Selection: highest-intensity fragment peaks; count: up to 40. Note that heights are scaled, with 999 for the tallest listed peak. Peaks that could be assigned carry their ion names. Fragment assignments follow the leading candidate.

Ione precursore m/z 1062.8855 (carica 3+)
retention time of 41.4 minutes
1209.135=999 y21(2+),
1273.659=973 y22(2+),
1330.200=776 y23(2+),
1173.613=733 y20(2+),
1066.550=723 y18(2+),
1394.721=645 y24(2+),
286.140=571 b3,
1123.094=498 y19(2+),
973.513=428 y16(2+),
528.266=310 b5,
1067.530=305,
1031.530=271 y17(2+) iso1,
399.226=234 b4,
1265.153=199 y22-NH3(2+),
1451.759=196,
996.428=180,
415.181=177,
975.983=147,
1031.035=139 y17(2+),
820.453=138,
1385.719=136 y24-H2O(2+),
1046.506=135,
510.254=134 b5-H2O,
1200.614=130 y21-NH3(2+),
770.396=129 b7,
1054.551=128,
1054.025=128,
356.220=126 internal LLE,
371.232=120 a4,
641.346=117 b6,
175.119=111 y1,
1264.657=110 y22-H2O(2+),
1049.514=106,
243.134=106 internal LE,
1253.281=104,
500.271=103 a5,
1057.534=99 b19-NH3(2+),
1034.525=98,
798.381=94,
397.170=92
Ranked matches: {"GDLLELEATIADYEQQKVNGENNVVLRR": "highly likely"}
Elemental formula: C136H224N40O48
Explained intensity: 81%
Taxon: Cellulophaga lytica

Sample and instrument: Organisms in this study: Cellulophaga lytica and Pseudosulfitobacter pseudonitzschiae. The sample: material: cells from agar colonies; medium: RMAR agar (1.2% agar). Digested with trypsin. Setup: Orbitrap Exploris 480, HCD.